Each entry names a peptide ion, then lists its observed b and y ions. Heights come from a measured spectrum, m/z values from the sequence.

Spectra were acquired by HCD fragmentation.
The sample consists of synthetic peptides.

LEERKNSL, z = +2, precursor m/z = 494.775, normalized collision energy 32
	132.10 : 110 y1
	219.13 : 220 y2
	243.13 : 350 b2
	373.71 : 210 y6++
	385.71 : 320 b6++
	429.23 : 410 b7++
	438.23 : 999 y7++
	617.37 : 100 y5
	656.37 : 250 b5
	746.42 : 699 y6
	770.42 : 270 b6
	857.45 : 280 b7
	875.46 : 899 y7

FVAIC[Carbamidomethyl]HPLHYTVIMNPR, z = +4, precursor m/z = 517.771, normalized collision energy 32
	175.12 : 180 y1
	247.14 : 360 b2
	272.17 : 200 y2
	315.67 : 30 y5++
	318.18 : 120 b3
	386.21 : 300 y3
	493.26 : 20 y12+++
	517.26 : 999 y4
	546.61 : 100 y13+++
	565.79 : 160 y9++
	584.30 : 60 y14+++
	591.30 : 20 b5
	607.98 : 290 y15+++
	619.81 : 50 b10++
	622.33 : 40 y10++
	630.34 : 929 y5
	641.00 : 60 y16+++
	670.33 : 140 b11++
	670.86 : 400 y11++
	719.87 : 120 b12++
	729.41 : 619 y6
	739.39 : 130 y12++
	776.41 : 30 b13++
	819.41 : 420 y13++
	830.46 : 609 y7
	875.95 : 70 y14++
	911.47 : 70 y15++
	938.49 : 30 b8
	993.52 : 290 y8
	1130.58 : 70 y9
	1243.66 : 40 y10
	1340.71 : 130 y11

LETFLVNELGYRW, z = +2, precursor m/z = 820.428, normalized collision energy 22
	205.10 : 130 y1
	243.13 : 410 b2
	344.18 : 300 b3
	361.20 : 260 y2
	491.25 : 250 b4
	524.26 : 190 y3
	575.31 : 30 y9++
	581.28 : 699 y4
	604.33 : 330 b5
	648.84 : 50 y10++
	694.37 : 330 y5
	699.36 : 320 y11++
	703.40 : 310 b6
	718.38 : 460 b12++
	763.89 : 30 y12++
	817.45 : 70 b7
	823.41 : 220 y6
	937.45 : 999 y7
	946.49 : 130 b8
	1036.52 : 729 y8
	1059.57 : 110 b9
	1116.59 : 40 b10
	1149.61 : 350 y9
	1279.66 : 50 b11
	1296.67 : 160 y10
	1397.72 : 190 y11
	1435.76 : 40 b12

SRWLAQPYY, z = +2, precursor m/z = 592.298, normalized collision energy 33
	182.08 : 110 y1
	244.14 : 40 b2
	307.67 : 40 b5++
	345.14 : 150 y2
	371.70 : 70 b6++
	420.23 : 60 b7++
	430.22 : 20 b3
	442.20 : 200 y3
	543.30 : 100 b4
	614.34 : 240 b5
	742.40 : 999 b6
	1002.52 : 60 b8

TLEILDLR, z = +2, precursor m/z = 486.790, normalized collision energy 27
	175.12 : 40 y1
	215.14 : 669 b2
	258.66 : 30 y4++
	288.20 : 500 y2
	344.18 : 250 b3
	403.23 : 140 y3
	436.27 : 20 y7++
	457.27 : 40 b4
	516.31 : 250 y4
	629.40 : 350 y5
	758.44 : 999 y6
	871.52 : 20 y7

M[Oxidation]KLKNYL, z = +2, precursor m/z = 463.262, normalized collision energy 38
	132.10 : 999 y1
	276.14 : 599 b2
	295.17 : 579 y2
	316.18 : 130 b5++
	389.22 : 629 b3
	409.21 : 100 y3
	517.32 : 180 b4
	537.30 : 440 y4
	631.36 : 300 b5
	650.39 : 290 y5
	778.48 : 120 y6

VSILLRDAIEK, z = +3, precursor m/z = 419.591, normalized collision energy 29
	147.11 : 400 y1
	187.11 : 120 b2
	276.16 : 150 y2
	389.24 : 20 y3
	422.75 : 80 y7++
	460.28 : 60 y4
	479.29 : 230 y8++
	535.83 : 390 y9++
	579.35 : 999 y10++
	731.40 : 30 y6
	844.49 : 120 y7
	957.57 : 160 y8